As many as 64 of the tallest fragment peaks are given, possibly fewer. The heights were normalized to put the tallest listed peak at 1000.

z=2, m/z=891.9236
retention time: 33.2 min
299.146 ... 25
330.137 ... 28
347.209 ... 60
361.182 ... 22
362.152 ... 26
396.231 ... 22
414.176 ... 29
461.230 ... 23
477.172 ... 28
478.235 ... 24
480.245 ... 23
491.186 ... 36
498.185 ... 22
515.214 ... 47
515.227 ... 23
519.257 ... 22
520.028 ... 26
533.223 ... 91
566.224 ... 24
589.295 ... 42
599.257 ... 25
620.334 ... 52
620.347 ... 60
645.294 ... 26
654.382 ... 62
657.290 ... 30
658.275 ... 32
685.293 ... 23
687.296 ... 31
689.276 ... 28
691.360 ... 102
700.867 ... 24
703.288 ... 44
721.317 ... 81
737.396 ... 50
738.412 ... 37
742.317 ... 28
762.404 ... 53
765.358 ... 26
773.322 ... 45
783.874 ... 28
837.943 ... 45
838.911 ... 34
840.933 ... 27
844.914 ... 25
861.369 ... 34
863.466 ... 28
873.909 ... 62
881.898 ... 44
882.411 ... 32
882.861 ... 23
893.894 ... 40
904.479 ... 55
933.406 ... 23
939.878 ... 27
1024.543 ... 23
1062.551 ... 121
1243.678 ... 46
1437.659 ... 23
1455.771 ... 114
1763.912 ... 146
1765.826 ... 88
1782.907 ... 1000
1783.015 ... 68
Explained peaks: y3 at 347.209 | y7 at 691.360 | y8 at 762.404 | y10 at 904.479 | y12 at 1062.551 | b6 at 533.223 | b6-18 at 515.214 | b10-18 at 861.369
ID: TSDGATSTSAAAAAAAMATR [strong]
Modified residues: none
Formula: C69H119N23O30S
Mass error: +6.3 ppm
Share of listed intensity explained: 15%
Cleavages seen: 6 of 19
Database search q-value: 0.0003
Precursor neutral mass: 1781.833 Da

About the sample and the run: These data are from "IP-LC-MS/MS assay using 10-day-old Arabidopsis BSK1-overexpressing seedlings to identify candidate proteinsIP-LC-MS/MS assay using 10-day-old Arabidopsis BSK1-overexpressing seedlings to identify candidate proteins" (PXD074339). The specimen is from Arabidopsis thaliana. Sample conditions: material: seedlings; time: 10 days; extract: anti-GFP immunoprecipitation. For digestion, trypsin was used. Mass spectrometer timsTOF Pro, fragmentation CID.